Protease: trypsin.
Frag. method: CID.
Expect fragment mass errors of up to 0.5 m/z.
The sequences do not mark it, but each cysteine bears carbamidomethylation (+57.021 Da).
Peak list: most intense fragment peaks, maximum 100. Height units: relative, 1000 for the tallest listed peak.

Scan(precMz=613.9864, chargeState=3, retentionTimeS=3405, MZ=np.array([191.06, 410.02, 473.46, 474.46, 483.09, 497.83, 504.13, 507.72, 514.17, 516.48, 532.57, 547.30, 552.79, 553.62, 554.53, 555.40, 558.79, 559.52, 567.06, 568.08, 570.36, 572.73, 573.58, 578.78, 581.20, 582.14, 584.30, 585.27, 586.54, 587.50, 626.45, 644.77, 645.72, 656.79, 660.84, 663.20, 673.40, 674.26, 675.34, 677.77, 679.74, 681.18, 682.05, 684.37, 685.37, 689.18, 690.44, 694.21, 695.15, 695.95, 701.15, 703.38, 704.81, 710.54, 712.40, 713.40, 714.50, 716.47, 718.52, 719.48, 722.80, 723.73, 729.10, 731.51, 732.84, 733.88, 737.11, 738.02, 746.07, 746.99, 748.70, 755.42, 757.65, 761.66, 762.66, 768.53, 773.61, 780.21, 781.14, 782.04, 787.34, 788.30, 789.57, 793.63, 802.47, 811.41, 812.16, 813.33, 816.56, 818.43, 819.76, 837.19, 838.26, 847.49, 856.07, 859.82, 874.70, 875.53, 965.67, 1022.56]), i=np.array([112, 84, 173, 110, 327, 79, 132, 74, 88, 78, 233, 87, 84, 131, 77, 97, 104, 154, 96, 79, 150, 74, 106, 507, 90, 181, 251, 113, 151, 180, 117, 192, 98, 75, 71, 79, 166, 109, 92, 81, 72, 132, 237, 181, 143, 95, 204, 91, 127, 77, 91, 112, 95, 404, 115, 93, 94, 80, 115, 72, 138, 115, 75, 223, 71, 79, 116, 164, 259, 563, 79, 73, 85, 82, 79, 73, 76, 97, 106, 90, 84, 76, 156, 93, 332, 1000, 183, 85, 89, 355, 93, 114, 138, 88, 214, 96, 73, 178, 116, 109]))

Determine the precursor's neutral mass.
1838.937 Da, from (m/z − 1.00728) × 3.

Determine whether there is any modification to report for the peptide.
The answer is no.

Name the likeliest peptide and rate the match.
1) AFELQKSAFSEEVNIK 0.99

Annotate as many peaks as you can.
y14++ 811.41
y13++ 746.99
y7+ 818.43
y14-H2O++ 802.47
y8++ 483.09
y6+ 731.51
y12++ 690.44
b12++ 684.37
b8+ 875.53
y4+ 473.46
y11++ 626.45
y8+ 965.67
b9+ 1022.56
b10++ 555.40
b15++ 847.49
b13++ 733.88

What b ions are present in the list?
b8, b9, b10, b12, b13 and b15.

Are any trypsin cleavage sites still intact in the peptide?
1 (after K6).

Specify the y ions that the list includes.
y4, y6, y7, y8, y11, y12, y13 and y14.